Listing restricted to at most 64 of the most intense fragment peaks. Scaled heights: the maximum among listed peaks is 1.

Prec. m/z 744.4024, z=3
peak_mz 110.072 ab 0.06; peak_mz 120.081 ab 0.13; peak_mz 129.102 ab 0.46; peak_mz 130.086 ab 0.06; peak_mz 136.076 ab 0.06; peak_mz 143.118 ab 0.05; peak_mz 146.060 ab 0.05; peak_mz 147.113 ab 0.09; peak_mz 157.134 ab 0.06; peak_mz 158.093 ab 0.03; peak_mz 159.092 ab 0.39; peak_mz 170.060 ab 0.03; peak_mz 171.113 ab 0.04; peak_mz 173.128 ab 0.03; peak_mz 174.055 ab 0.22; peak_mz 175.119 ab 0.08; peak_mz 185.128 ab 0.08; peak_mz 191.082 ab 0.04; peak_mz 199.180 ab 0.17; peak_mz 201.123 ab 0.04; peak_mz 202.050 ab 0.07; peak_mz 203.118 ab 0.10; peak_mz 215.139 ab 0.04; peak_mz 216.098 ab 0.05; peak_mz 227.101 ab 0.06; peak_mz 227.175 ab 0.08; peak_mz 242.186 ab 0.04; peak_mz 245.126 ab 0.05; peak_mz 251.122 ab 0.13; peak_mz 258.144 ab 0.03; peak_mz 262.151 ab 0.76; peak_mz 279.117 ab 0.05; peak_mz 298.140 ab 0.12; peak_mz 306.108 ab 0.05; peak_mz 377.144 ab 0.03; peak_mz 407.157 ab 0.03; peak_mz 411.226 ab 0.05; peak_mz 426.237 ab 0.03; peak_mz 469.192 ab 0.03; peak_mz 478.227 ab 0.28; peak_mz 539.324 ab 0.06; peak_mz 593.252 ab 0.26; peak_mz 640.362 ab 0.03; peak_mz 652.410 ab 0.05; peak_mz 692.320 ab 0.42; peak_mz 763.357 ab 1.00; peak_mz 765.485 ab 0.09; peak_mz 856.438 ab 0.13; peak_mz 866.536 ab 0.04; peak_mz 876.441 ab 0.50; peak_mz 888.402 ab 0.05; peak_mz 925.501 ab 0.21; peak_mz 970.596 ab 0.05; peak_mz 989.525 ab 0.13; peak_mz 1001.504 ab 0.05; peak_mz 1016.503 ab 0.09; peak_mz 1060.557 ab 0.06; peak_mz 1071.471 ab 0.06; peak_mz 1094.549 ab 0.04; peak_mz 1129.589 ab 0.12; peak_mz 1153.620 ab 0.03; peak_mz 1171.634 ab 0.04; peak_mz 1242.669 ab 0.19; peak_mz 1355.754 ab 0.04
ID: LLKPEALTSW(diox)ALIAVDTDSR
Match probability: 90%
Elemental formula: C99H163N25O33
Calculated mass: 2230.1845 Da
Precursor error: +0.4 ppm
Backbone bonds with an ion: 12 of 19
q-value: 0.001
Observed mass: 2230.185 Da
Labelled peaks: int AV-CO (143.12) | int AL-CO (157.13) | y1-NH3 (158.09) | imm W (159.09) | int AV (171.11) | y1 (175.12) | int AL (185.13) | a2 (199.18) | int LT (215.14) | int PE (227.10) | b2 (227.18) | int LK (242.19) | y2-NH3 (245.13) | y2 (262.15) | int PEA (298.14) | int SW(diox) (306.11) | int SW(diox)A (377.14) | int TSW(diox) (407.16) | int PEAL (411.23) | int KPEA (426.24) | y4 (478.23) | y5 (593.25) | y6 (692.32) | y7 (763.36) | b7 (765.49) | b8 (866.54) | y8 (876.44) | y9 (989.53) | y10 (1060.56) | b10-H2O (1153.62) | b10 (1171.63) | b11 (1242.67) | b12 (1355.75)

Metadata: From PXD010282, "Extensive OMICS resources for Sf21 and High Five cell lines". Species listed for the study: Spodoptera frugiperda and Trichoplusia ni. Recorded for this sample: strain: Sf21; material: cells; extract: tryptic peptides, high pH reversed-phase prefractionated; method: MaxQuant Andromeda peak list, HCD FTMS. The protein sample was treated with trypsin for digestion. The software merged each recognised isotope cluster into one peak at charge 1.